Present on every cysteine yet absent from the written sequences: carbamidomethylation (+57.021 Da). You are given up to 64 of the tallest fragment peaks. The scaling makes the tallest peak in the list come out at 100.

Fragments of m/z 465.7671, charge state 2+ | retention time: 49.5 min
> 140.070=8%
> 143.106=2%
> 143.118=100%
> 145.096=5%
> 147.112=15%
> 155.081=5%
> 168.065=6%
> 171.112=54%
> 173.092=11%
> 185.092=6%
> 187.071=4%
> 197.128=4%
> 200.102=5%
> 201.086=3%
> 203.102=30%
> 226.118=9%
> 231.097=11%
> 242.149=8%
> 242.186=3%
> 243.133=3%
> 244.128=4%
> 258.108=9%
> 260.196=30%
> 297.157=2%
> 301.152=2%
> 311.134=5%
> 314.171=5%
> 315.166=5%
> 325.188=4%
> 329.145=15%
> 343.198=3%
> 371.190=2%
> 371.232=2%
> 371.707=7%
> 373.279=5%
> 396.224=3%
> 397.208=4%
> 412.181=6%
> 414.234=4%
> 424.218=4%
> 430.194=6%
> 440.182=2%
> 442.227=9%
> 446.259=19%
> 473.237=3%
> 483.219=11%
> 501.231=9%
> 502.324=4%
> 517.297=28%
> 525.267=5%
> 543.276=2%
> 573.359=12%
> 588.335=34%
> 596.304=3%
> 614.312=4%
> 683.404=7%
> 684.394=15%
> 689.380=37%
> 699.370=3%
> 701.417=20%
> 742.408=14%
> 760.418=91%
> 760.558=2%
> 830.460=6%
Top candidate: AVATAAGELK
Assignment confidence: 0.99
Lower-ranked matches: none
Mods: none
Calculated mass: 929.5182 Da
Precursor mass error: +1.6 ppm
Explained intensity: 71%
Cleavages seen: 7 of 9
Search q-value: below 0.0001
Observed mass: 929.520 Da
Order not fixed by the main ion series: A1-V2, G7-E8
Peak labels:
> 140.070=8% ?
> 143.106=2% ?
> 143.118=100% a(2)
> 145.096=5% int. AT-CO
> 147.112=15% y(1)
> 155.081=5% int. AT-H2O
> 168.065=6% ?
> 171.112=54% b(2)
> 173.092=11% int. AT
> 185.092=6% ?
> 187.071=4% int. GE
> 197.128=4% ?
> 200.102=5% int. AAG
> 201.086=3% ?
> 203.102=30% ?
> 226.118=9% int. ATA-H2O
> 231.097=11% ?
> 242.149=8% b(3)
> 242.186=3% y(2)-H2O
> 243.133=3% int. EL
> 244.128=4% int. ATA
> 258.108=9% int. AGE
> 260.196=30% y(2)
> 297.157=2% ?
> 301.152=2% int. TAAG
> 311.134=5% ?
> 314.171=5% ?
> 315.166=5% int. ATAA
> 325.188=4% b(4)-H2O
> 329.145=15% int. AAGE
> 343.198=3% b(4)
> 371.190=2% int. AGEL
> 371.232=2% y(3)-H2O
> 371.707=7% y(8)-H2O²⁺
> 373.279=5% ?
> 396.224=3% b(5)-H2O
> 397.208=4% ?
> 412.181=6% ?
> 414.234=4% b(5)
> 424.218=4% ?
> 430.194=6% ?
> 440.182=2% ?
> 442.227=9% ?
> 446.259=19% y(4)
> 473.237=3% ?
> 483.219=11% ?
> 501.231=9% ?
> 502.324=4% ?
> 517.297=28% y(5)
> 525.267=5% ?
> 543.276=2% ?
> 573.359=12% ?
> 588.335=34% y(6)
> 596.304=3% ?
> 614.312=4% ?
> 683.404=7% ?
> 684.394=15% ?
> 689.380=37% y(7)
> 699.370=3% ?
> 701.417=20% ?
> 742.408=14% y(8)-H2O
> 760.418=91% y(8)
> 760.558=2% ?
> 830.460=6% ?

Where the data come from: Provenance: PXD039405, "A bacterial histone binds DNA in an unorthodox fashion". Recorded for this sample: organism: Bdellovibrio bacteriovorus; material: cells; extract: whole cell extract; method: Q Exactive, HCD, 120 min gradient. Proteins were subjected to digestion with trypsin. Precursor fragmentation: HCD.